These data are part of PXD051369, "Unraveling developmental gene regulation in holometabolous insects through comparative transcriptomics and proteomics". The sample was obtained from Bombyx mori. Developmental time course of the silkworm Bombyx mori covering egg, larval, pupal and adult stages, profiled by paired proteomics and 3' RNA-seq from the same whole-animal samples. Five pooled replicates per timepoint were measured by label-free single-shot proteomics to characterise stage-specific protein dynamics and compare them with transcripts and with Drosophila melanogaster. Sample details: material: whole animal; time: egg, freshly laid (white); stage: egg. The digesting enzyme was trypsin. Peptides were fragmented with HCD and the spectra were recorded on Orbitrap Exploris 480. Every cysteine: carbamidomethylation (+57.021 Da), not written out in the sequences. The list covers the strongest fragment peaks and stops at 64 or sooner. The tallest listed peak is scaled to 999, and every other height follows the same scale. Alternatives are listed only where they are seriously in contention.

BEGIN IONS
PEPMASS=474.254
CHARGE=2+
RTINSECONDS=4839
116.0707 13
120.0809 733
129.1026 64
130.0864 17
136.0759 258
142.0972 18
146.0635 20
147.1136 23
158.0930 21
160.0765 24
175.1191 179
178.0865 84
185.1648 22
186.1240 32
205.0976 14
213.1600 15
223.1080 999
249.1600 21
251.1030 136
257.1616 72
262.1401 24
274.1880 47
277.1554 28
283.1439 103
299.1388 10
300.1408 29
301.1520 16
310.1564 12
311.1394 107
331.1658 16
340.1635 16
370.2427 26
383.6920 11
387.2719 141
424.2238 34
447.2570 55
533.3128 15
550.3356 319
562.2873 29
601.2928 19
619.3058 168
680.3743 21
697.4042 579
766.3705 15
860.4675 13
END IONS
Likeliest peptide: SYFYIVR
Probability correct: 0.98
Modified residues: none
Calculated mass: 946.4913 Da
Backbone bonds with an ion: 6 of 6
Order taken from the database: none
Annotated peaks: 223.1080 a(2), 120.0809 imm. F, 697.4042 y(5), 550.3356 y(4), 136.0759 imm. Y, 175.1191 y(1), 387.2719 y(3), 251.1030 b(2), 311.1394 int. YF, 283.1439 int. YF-CO, 257.1616 y(2)-NH3, 274.1880 y(2), 424.2238 int. FYI, 277.1554 int. YI, 370.2427 y(3)-NH3, 185.1648 int. IV-CO, 249.1600 int. YI-CO, 680.3743 y(5)-NH3, 158.0930 y(1)-NH3, 213.1600 int. IV, 533.3128 y(4)-NH3, 860.4675 y(6)